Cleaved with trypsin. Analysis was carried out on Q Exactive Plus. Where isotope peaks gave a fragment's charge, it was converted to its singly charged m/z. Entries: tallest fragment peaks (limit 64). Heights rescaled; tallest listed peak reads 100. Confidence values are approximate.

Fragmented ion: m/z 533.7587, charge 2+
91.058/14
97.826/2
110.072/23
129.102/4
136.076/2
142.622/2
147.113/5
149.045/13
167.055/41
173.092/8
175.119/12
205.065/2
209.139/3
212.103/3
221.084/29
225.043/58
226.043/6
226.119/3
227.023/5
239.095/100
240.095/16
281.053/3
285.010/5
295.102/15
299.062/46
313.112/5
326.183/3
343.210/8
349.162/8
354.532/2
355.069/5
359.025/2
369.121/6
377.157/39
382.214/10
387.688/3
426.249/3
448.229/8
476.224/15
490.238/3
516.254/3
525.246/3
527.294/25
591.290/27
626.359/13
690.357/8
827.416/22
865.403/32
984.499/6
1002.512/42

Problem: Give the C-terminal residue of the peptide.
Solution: R, arginine.

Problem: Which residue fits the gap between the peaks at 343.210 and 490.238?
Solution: Peak-to-peak difference 147.028; matches methionine (M) with oxidation, residue mass 147.035.

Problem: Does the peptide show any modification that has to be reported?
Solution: Yes, list cyclisation to pyroglutamate on the N-terminus and oxidation on M6.

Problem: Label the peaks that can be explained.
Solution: 175.12 (y(1)); 343.21 (y(3)); 490.24 (y(4)); 591.29 (y(5)); 690.36 (y(6)); 827.42 (y(7)); 240.10 (b(2)); 377.16 (b(3)); 476.22 (b(4)); 326.18 (y(3)-NH3); 527.29 (y(5)-CH4SO); 626.36 (y(6)-CH4SO); 212.10 (a(2)); 349.16 (a(3)); 448.23 (a(4)); 525.25 (precursor-NH3++); 110.07 (Imm-H)

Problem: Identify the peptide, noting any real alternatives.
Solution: (pyro)-QQHVTM(ox)PAR
Match probability: 0.99

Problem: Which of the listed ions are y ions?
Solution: y1, y3, y4, y5, y6 and y7.

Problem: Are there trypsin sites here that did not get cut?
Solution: None were missed.

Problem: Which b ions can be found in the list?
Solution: b2, b3 and b4.